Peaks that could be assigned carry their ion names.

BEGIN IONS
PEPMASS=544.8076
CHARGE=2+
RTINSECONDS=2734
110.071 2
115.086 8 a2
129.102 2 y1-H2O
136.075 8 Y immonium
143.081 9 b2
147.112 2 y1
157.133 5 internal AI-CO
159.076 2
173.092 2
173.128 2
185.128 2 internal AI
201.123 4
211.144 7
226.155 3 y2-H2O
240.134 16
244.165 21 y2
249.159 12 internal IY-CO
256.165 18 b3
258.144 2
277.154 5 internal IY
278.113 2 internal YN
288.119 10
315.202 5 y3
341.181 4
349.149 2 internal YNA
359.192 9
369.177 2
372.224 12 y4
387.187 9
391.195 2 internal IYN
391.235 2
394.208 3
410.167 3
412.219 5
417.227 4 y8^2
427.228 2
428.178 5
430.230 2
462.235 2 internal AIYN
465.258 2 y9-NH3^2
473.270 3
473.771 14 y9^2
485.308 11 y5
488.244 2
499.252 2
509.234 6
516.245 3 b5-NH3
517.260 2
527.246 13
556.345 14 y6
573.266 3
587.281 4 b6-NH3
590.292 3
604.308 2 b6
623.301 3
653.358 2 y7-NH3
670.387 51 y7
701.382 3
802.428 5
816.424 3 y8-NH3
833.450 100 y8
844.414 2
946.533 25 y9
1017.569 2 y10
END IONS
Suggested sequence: AAIYNALGAPK
Chance of being right: 0.99
Modified residues: none
Formula: C50H81N13O14
Theoretical neutral mass: 1087.6026 Da
Precursor error: -1.8 ppm
Intensity explained: 72%
Neutral mass: 1087.601 Da

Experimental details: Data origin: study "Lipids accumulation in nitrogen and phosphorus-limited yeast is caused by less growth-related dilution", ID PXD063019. Species in the dataset: Yarrowia lipolytica and Rhodotorula toruloides. Recorded for this sample: strain: IFO0880; material: cells; method: label-free data-dependent acquisition, Orbitrap Fusion Lumos. Digestion enzyme: trypsin. Dissociation method: HCD.